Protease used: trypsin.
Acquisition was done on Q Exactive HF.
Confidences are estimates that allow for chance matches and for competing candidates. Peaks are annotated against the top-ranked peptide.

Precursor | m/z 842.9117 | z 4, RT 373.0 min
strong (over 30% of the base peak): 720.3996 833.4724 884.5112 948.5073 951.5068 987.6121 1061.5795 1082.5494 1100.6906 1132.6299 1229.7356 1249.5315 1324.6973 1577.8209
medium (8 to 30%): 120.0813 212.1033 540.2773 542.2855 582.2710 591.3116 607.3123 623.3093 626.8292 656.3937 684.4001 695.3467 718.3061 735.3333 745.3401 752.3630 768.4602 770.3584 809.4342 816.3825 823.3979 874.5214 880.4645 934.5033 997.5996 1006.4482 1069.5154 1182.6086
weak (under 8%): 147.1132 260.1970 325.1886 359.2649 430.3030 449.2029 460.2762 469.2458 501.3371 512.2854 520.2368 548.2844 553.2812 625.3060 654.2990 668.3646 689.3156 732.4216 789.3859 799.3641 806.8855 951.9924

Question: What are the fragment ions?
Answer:
- y(1), 147.1132
- y(2), 260.1970
- y(4), 460.2762
- y(5), 607.3123
- y(6), 720.3996
- y(7), 833.4724
- y(8), 948.5073
- y(9), 1061.5795
- y(10), 1132.6299
- y(15), 1577.8209
- y(18)++, 951.5068
- b(4), 449.2029
- b(5), 520.2368
- b(7), 735.3333
- b(10), 1006.4482
- b(13), 1249.5315
- y(6)-CH4SO, 656.3937
- y(8)-CH4SO, 884.5112
- y(9)-CH4SO, 997.5996
- b(7)-NH3, 718.3061
- b(8)-H2O, 816.3825
- PN internal, 212.1033
- PNI internal, 325.1886
- PNISGA internal, 540.2773
- F immonium, 120.0813

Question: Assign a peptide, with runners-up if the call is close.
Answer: YGLDATNVGDEGGFAPNISGATEALDLLM[Oxidation]EAIK
Est. probability: 0.99
Other contenders: none in contention

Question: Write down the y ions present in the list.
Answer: y1, y2, y4, y5, y6, y7, y8, y9, y10, y15 and y18.